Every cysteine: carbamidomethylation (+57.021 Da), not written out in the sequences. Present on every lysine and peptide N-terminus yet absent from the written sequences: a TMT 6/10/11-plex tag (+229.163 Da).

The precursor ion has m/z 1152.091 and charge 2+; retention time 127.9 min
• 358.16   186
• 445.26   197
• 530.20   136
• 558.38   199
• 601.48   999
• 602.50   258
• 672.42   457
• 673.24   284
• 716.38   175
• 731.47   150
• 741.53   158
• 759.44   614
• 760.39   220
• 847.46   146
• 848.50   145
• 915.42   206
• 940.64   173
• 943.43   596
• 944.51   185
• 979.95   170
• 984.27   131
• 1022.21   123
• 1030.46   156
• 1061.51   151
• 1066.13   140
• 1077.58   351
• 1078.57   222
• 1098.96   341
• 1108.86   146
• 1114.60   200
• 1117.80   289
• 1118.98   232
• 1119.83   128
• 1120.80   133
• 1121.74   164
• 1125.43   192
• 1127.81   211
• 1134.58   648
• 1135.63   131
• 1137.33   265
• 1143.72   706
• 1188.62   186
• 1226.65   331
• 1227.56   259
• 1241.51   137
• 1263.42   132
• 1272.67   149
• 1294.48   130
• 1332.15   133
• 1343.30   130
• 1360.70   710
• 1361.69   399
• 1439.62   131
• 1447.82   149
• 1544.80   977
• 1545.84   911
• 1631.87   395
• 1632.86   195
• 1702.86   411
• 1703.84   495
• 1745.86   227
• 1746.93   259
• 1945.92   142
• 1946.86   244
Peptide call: QSLNSPSPGETEMDLLVTR
Conf.: near certain
Lower-ranked matches: -
Formula: C94[13C]4H164N25[15N]O35S | Matched intensity: 63% | Bonds covered: 11 of 18 | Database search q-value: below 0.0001 | Protein: UPF0606 protein KIAA1549L (KIAA1549L, Q6ZVL6) | Position in protein: 1475-1493 | Taxon: Homo sapiens | Observed mass: 2302.167 Da | Residues the ladder does not order: P8-E10, T11-E12, L15-R19
Assigned peaks: 601.48 y5, 1544.80 y14, 1545.84 y14 isotope, 1360.70 y12, 759.44 b5, 943.43 b7, 1703.84 b14 isotope, 672.42 b4, 1702.86 b14, 1361.69 y12 isotope, 1631.87 y15, 1077.58 y9, 1226.65 b10, 1227.56 b10 isotope, 1746.93 y16 isotope, 602.50 y5 isotope, 1745.86 y16, 1078.57 y9 isotope, 760.39 b5 isotope, 558.38 b3, 445.26 b2, 1632.86 y15 isotope, 1188.62 y10-H2O, 358.16 b1, 944.51 b7 isotope, 716.38 y6, 741.53 b5-H2O, 731.47 a5, 1447.82 y13, 847.46 y7, 1945.92 y18, 1439.62 b12-NH3

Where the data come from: Sample origin: Homo sapiens. Peptides were generated by digestion with trypsin. Instrument = Orbitrap Fusion; fragmentation = CID. The fragment scans are low resolution (about ±0.5 m/z).